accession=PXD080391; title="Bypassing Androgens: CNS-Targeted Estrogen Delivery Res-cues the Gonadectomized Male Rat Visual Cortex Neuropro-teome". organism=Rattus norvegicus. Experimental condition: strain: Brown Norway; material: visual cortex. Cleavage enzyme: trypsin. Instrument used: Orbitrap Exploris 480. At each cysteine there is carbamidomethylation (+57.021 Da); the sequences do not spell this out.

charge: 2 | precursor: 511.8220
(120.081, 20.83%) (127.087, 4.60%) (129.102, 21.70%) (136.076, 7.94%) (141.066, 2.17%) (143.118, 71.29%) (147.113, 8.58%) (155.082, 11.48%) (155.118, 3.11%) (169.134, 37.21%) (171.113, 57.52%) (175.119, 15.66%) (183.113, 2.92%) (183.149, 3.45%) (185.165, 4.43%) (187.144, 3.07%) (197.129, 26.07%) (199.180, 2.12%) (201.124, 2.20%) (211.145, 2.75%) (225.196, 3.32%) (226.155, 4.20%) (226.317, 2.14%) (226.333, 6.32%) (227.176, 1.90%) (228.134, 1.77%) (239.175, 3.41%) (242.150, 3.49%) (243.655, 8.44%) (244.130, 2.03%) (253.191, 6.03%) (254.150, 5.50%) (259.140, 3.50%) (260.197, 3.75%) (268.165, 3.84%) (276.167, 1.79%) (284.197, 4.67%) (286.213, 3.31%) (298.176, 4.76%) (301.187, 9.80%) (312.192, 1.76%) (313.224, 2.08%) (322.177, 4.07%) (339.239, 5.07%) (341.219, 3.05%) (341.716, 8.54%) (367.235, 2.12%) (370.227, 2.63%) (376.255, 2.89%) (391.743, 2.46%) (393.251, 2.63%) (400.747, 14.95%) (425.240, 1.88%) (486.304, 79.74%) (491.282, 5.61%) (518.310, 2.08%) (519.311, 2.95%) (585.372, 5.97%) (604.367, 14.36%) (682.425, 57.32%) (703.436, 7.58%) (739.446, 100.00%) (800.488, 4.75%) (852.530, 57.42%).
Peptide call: AVLGPVPLTR
Confidence: firm
Runners-up: nothing close
Mods: none | Elemental formula: C47H83N13O12 | Calculated monoisotopic mass: 1021.6284 Da | Error: +1.0 ppm | Explained intensity: 73% | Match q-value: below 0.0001 | Protein: LysM and putative peptidoglycan-binding domain-containing protein 1 (Lysmd1, Q5HZA4) | Taxon: Rattus norvegicus | Neutral mass: 1021.629 Da | Order not fixed by the main ion series: A1-V2, P7-L8
Fragment assignments: 739.446 [y7], 486.304 [y4], 143.118 [a2], 171.113 [b2], 852.530 [y8], 682.425 [y6], 169.134 [int. PV-CO], 197.129 [int. PV], 175.119 [y1], 155.082 [int. GP], 341.716 [y6++], 585.372 [y5], 254.150 [int. GPV], 284.197 [b3], 127.087 [int. GP-CO], 268.165 [int. LGP], 259.140 [y2-NH3], 183.149 [int. PL-CO], 341.219 [b4], 211.145 [int. PL], 370.227 [y7++], 367.235 [int. VLGP], 313.224 [a4], 276.167 [y2], 312.192 [int. PLT]